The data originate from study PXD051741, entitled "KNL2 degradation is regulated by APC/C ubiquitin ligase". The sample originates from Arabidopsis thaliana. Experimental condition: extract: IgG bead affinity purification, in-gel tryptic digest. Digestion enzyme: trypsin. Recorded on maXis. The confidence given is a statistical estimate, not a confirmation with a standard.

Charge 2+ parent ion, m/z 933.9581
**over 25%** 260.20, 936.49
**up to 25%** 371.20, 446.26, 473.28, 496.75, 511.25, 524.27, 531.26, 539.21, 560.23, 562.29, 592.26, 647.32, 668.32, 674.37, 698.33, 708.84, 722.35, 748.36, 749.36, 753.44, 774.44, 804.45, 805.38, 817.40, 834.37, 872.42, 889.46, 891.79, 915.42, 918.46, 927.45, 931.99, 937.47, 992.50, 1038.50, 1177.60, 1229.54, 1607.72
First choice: YLGDLETWDKAEADLK
ID confidence: probable, 90%
PTMs: none
Formula: C84H127N19O29
Monoisotopic mass: 1865.9047 Da
Explained intensity: 24%
Measured neutral mass: 1865.902 Da
Residues the ladder does not order: Y1-L5, E6-W8, K10-E12, A13-D14, L15-K16
Labelled peaks: 260.20 = y2, 446.26 = y4, 531.26 = internal TWDK, 562.29 = b5, 774.44 = y7, 872.42 = y8-NH3, 889.46 = y8, 1607.72 = b14